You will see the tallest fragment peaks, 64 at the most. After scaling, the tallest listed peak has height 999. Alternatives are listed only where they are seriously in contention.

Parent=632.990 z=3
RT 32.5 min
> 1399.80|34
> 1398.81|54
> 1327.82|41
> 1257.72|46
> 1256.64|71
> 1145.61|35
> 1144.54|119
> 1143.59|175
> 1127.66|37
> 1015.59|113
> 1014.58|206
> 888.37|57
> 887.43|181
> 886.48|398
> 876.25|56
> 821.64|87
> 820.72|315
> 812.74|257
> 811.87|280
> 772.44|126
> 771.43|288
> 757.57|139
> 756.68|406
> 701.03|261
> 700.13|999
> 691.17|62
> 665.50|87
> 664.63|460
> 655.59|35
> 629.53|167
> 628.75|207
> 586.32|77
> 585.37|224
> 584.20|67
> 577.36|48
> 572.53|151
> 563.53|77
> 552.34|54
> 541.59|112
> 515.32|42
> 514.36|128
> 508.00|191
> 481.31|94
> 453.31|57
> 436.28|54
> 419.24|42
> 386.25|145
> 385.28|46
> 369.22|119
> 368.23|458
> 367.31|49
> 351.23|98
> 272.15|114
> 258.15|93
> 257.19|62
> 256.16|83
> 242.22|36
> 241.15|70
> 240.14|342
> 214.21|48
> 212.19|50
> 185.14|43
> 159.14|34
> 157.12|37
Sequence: EQQIAALEKDWAQNPR (confidence 99%)
Modifications: none
Chemical formula: C82H129N25O27
Calculated mass: 1895.9490 Da
Ions assigned:
157.12,y1-H2O
159.14,Imm-W
240.14,b2-H2O
258.15,b2
272.15,y2
368.23,y3-H2O or b3-H2O
386.25,y3 or b3
481.31,b4-H2O
508.00,y8^2
514.36,y4
515.32,y4 13C
552.34,b5-H2O
563.53,y9-H2O^2
572.53,y9^2
585.37,y5
586.32,y5 13C
628.75,y10^2
655.59,y11-H2O^2
664.63,y11^2
700.13,y12^2
756.68,y13^2 or b13^2
771.43,y6
772.44,y6 13C
820.72,y14^2
886.48,y7
887.43,y7 13C
1014.58,y8
1015.59,y8 13C
1143.59,y9
1144.54,y9 13C
1256.64,y10
1257.72,y10 13C
1327.82,y11
1398.81,y12
1399.80,y12 13C

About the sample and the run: Sample conditions: organism: enrichment culture (Acetobacterium wieringae and Comamonas sp.); material: cells; medium: H2/bicarbonate minimal medium; treatment: no isoprene; time: 10 days. Digested with trypsin. Spectra from Orbitrap Fusion Lumos, fragmentation method HCD. Fragment masses are of low resolution, good to about 0.5 m/z.